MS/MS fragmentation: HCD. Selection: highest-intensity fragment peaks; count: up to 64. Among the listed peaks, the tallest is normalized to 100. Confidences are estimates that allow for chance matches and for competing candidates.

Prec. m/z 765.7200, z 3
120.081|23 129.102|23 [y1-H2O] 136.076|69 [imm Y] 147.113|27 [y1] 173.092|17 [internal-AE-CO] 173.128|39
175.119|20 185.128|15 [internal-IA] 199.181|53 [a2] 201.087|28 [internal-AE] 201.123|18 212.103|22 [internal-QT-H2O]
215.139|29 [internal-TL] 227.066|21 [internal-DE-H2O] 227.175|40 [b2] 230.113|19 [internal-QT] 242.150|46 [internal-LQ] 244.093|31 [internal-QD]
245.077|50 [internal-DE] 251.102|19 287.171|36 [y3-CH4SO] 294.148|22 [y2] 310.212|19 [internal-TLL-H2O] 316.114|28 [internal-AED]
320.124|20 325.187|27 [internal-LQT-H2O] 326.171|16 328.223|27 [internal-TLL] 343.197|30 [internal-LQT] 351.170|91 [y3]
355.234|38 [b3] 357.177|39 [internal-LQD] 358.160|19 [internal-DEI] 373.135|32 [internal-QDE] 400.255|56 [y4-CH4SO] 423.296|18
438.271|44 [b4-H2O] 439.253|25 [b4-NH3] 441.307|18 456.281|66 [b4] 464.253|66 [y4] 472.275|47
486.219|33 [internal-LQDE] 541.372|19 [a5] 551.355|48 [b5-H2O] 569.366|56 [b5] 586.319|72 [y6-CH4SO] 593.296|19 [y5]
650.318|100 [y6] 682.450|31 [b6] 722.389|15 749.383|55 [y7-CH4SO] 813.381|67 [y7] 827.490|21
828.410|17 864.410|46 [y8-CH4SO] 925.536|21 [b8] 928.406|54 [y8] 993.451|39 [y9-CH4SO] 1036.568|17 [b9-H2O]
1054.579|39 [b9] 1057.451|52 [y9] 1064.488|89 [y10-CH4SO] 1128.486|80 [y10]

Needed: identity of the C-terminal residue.
Lysine [K].

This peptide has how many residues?
Residues: 20.

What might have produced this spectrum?
LLQTLLQDEIAEDYGELGM(ox)K
Conf.: almost certain, 99%

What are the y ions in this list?
y1, y2, y3, y4, y5, y6, y7, y8, y9 and y10.